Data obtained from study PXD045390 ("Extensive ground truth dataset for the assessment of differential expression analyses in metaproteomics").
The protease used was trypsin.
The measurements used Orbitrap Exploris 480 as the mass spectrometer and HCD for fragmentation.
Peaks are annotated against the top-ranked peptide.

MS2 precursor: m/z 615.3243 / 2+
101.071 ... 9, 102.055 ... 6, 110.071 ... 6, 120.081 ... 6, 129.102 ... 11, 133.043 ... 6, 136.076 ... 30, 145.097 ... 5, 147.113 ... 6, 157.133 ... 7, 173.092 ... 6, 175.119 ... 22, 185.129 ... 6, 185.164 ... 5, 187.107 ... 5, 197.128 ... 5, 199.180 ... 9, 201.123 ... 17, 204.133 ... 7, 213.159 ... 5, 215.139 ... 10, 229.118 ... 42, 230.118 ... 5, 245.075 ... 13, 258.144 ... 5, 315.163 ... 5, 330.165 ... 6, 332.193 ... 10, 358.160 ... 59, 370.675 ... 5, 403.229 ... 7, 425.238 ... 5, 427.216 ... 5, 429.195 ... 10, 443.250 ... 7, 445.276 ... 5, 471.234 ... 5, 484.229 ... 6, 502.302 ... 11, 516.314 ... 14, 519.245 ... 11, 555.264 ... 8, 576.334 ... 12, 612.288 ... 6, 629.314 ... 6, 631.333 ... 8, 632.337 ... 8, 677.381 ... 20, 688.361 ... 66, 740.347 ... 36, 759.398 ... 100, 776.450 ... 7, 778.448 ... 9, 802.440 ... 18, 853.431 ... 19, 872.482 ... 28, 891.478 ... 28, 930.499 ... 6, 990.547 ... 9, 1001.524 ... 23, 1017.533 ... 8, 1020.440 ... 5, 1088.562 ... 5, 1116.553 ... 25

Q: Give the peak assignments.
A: 759.40 (y_7), 688.36 (y_6), 358.16 (b_3), 229.12 (b_2), 872.48 (y_8), 1116.55 (y_10), 1001.52 (y_9), 175.12 (y_1), 201.12 (a_2), 245.08 (int. DE), 502.30 (y_4), 429.20 (int. DEIA), 631.33 (y_5), 157.13 (int. IA-CO), 403.23 (y_3), 185.13 (int. IA), 102.06 (Imm-E), 330.17 (a_3), 185.16 (int. VL-CO), 213.16 (int. VL)

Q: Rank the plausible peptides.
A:
1. IDEIAGEVLDR (very high)
Looks chimeric with: AGHFAAGQLVDVTGTTIGK (3+), giving 147.11 (y_1), 204.13 (y_2), 484.23 (b_5), 555.26 (b_6), 576.33 (y_6), 612.29 (b_7), 677.38 (y_7), 740.35 (b_8), 776.45 (y_8), 853.43 (b_9), 891.48 (y_9), 990.55 (y_10)